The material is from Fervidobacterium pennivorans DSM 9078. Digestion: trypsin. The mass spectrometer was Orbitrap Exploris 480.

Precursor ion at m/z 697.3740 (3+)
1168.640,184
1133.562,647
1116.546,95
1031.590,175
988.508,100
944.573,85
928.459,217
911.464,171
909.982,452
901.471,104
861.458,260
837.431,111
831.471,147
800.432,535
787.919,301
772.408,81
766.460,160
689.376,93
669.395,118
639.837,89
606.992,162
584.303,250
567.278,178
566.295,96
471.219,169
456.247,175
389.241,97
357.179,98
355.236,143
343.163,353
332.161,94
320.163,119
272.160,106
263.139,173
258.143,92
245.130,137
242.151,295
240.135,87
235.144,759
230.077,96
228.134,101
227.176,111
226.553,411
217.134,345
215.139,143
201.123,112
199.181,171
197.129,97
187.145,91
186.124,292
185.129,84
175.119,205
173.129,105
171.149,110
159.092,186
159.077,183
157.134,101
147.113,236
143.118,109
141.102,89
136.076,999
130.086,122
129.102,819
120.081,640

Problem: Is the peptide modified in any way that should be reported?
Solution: Negative.

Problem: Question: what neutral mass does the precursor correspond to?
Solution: 2089.100 Da [(m/z − 1.00728) × 3].

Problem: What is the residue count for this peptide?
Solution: It contains 19 residues.

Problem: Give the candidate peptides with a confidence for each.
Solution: TGIPFSFTAHSLGAWKLEK (99%)

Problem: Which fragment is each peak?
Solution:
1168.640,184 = y10
1133.562,647 = ?
1116.546,95 = ?
1031.590,175 = y9
988.508,100 = ?
944.573,85 = ?
928.459,217 = ?
911.464,171 = ?
909.982,452 = y16++
901.471,104 = y16-NH3++
861.458,260 = y15++
837.431,111 = ?
831.471,147 = y7
800.432,535 = ?
787.919,301 = y14++
772.408,81 = ?
766.460,160 = ?
689.376,93 = ?
669.395,118 = ?
639.837,89 = ?
606.992,162 = y16+++
584.303,250 = ?
567.278,178 = ?
566.295,96 = ?
471.219,169 = ?
456.247,175 = ?
389.241,97 = y3
357.179,98 = ?
355.236,143 = ?
343.163,353 = ?
332.161,94 = int PFS
320.163,119 = int FTA
272.160,106 = b3
263.139,173 = ?
258.143,92 = y2-H2O
245.130,137 = ?
242.151,295 = int LGA
240.135,87 = ?
235.144,759 = ?
230.077,96 = ?
228.134,101 = ?
227.176,111 = ?
226.553,411 = ?
217.134,345 = ?
215.139,143 = ?
201.123,112 = ?
199.181,171 = ?
197.129,97 = ?
187.145,91 = ?
186.124,292 = ?
185.129,84 = ?
175.119,205 = ?
173.129,105 = ?
171.149,110 = ?
159.092,186 = Imm-W
159.077,183 = b2
157.134,101 = ?
147.113,236 = y1
143.118,109 = ?
141.102,89 = ?
136.076,999 = ?
130.086,122 = y1-NH3
129.102,819 = y1-H2O
120.081,640 = Imm-F